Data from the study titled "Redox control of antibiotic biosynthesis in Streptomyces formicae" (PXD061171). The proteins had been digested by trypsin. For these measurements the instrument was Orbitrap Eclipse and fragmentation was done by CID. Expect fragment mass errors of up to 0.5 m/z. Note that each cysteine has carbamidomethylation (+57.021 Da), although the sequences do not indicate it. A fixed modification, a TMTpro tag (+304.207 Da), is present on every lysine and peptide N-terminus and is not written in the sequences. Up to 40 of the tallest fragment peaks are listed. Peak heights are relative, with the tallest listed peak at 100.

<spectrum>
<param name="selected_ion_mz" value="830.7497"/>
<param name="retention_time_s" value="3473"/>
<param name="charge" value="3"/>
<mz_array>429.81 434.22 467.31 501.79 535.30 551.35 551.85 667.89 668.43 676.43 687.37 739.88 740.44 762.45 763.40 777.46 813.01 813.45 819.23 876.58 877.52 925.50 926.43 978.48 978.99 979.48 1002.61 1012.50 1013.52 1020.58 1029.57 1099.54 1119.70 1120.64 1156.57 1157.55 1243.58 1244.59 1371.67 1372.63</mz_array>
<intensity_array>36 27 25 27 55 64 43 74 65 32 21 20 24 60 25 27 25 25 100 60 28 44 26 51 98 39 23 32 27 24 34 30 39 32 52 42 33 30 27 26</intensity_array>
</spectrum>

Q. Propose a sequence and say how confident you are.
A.
1. SGQVTVGSVQSGSSYNLTDSGR (prob. 99%)

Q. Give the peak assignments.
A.
434.22	y4
467.31	b7++
535.30	y5
667.89	b11++
676.43	b4
687.37	b12-H2O++
739.88	b13++
762.45	y7
763.40	y7 isotope
777.46	b5
876.58	b6
877.52	b6 isotope
925.50	y8
926.43	y8 isotope
978.99	b17++
1002.61	b8-H2O
1012.50	y9
1020.58	b8
1099.54	y10
1119.70	b9
1120.64	b9 isotope
1156.57	y11
1157.55	y11 isotope
1243.58	y12
1244.59	y12 isotope
1371.67	y13
1372.63	y13 isotope

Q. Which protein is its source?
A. Neutral metalloproteinase (KY5_5586c, A0A291QGJ2), residues 236 to 257.

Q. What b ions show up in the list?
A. b4, b5, b6, b7, b8, b9, b11, b13 and b17.

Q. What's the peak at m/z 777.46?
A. The identity of the m/z 777.46 peak is b5: the first 5 residues (SGQVT), charge 1+.